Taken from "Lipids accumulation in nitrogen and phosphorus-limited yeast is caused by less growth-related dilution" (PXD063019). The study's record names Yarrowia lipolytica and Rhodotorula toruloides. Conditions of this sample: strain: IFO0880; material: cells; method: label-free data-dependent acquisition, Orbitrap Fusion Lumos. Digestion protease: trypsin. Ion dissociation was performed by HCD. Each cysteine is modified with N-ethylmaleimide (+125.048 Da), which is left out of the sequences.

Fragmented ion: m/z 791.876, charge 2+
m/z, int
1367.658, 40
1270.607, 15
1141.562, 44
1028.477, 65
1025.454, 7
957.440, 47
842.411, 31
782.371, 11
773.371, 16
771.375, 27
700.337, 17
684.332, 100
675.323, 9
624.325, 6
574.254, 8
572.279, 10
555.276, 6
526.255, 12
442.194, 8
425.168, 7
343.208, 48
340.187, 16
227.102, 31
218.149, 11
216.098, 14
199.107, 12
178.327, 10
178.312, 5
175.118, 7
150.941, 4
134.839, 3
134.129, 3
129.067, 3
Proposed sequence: TNPELADAAQNDPAR
Confidence in the match: 99%
Alternatives: none
Modifications: none; Formula: C64H103N21O26; Monoisotopic mass: 1581.7383 Da; Share of listed intensity explained: 87%; Bonds covered: 11 of 14; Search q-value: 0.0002; Precursor neutral mass: 1581.737 Da; Stretches of unproven order: T1-N2, N11-D12, P13-A14
Peaks accounted for: 175.118: y1+, 199.107: int(PE-CO), 216.098: b2+, 227.102: int(PE), 340.187: int(PEL), 343.208: y3+, 425.168: b4-NH3+, 442.194: b4+, 526.255: int(PELAD), 555.276: b5+, 572.279: y5+, 675.323: y13-H2O++, 684.332: y13++, 700.337: y6+, 771.375: y7+, 842.411: y8+, 957.440: y9+, 1028.477: y10+, 1141.562: y11+, 1270.607: y12+, 1367.658: y13+